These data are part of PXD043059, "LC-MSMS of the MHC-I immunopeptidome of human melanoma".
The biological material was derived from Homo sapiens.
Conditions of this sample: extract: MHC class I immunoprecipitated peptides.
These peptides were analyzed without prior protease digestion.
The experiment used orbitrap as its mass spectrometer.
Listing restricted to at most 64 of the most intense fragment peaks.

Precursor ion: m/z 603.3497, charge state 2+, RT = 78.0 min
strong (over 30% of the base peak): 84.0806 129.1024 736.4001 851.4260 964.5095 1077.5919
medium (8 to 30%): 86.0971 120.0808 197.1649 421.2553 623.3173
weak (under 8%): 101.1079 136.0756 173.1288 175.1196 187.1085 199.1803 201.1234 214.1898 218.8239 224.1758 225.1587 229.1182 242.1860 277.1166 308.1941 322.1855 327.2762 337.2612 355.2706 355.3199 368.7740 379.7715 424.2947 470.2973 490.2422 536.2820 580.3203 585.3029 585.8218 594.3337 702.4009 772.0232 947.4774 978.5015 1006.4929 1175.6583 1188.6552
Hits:
1. KIIDISDVFR - 99%
Modifications: none
Formula: C55H92N14O16
Explained intensity: 72%
Bonds covered: 9 of 9
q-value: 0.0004
Protein: Aspartate--tRNA ligase, mitochondrial (DARS2, Q6PI48)
Location: 340-349
Species: Homo sapiens
Peaks accounted for:
84.08: imm K-NH3
86.10: imm L/I
101.11: a1
120.08: imm F
173.13: internal IS-CO
175.12: y1
201.12: internal IS
214.19: a2
224.18: b2-H2O
225.16: b2-NH3
229.12: internal ID
242.19: b2
322.19: y2
327.28: a3
337.26: b3-H2O
355.27: b3
421.26: y3
470.30: b4
536.28: y4
623.32: y5
736.40: y6
851.43: y7
947.48: y8-NH3
964.51: y8
1077.59: y9